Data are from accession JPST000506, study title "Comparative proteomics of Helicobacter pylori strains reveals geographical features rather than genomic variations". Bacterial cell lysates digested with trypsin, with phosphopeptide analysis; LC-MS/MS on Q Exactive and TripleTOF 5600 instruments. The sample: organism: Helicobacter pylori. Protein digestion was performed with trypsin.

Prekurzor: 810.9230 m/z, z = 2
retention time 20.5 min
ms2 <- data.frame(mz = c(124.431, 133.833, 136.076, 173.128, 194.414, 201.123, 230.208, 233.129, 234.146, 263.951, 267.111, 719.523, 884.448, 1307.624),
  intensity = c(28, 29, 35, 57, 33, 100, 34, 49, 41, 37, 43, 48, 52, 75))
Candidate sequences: {"SLLPYYANAHSVASK": "90%"}
Theoretical neutral mass: 1619.8308 Da
Precursor mass error: +0.4 ppm
Matched intensity: 55%
Backbone bonds with an ion: 4 of 14
Peak labels: 201.123 is b2 | 1307.624 is y12 | 173.128 is a2 | 884.448 is y9 | 234.146 is y2 | 136.076 is Y immonium